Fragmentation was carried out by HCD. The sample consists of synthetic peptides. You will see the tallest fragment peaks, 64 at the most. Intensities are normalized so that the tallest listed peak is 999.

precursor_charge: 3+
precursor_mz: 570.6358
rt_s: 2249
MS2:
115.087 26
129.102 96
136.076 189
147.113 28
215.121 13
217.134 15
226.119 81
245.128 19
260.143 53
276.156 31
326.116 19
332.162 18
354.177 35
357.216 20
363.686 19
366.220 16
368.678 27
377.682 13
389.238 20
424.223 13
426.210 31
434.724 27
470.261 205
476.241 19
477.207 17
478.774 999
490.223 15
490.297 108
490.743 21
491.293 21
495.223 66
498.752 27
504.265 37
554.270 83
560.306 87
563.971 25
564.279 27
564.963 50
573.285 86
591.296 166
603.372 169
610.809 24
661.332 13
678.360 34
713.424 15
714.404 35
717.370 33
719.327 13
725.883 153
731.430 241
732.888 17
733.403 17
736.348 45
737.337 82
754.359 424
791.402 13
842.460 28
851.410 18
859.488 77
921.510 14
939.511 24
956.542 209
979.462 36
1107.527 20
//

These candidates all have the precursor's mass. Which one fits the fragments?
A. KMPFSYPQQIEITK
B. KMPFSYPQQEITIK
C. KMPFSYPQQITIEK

Pick C, KMPFSYPQQITIEK.

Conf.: 99%
Peak identities: 478.774 y8++ | 754.359 b6+ | 731.430 y6+ | 956.542 y8+ | 470.261 y8-NH3++ | 136.076 imm(Y) | 603.372 y5+ | 591.296 b5+ | 725.883 y12++ | 129.102 y1-H2O+ | 560.306 y9++ | 573.285 b5-H2O+ | 554.270 b9++ | 737.337 b6-NH3+ | 226.119 PQ internal | 859.488 y7+ | 495.223 PFSY internal | 260.143 b2+ | 564.963 p-NH3+++ | 736.348 b6-H2O+ | 504.265 b4+ | 979.462 b8+ | 714.404 y6-NH3+ | 354.177 PQQ internal | 717.370 y12-NH3++ | 426.210 b7++ | 276.156 y2+ | 147.113 y1+ | 842.460 y7-NH3+ | 368.678 b6-H2O++ | 610.809 b10++ | 939.511 y8-NH3+ | 389.238 y3+ | 357.216 y6-H2O++ | 1107.527 b9+ | 245.128 PF internal | 332.162 PFS internal | 851.410 b7+ | 366.220 y6++ | 713.424 y6-H2O+ | 217.134 PF-CO internal | 661.332 b11++ | 377.682 b6++ | 791.402 y13++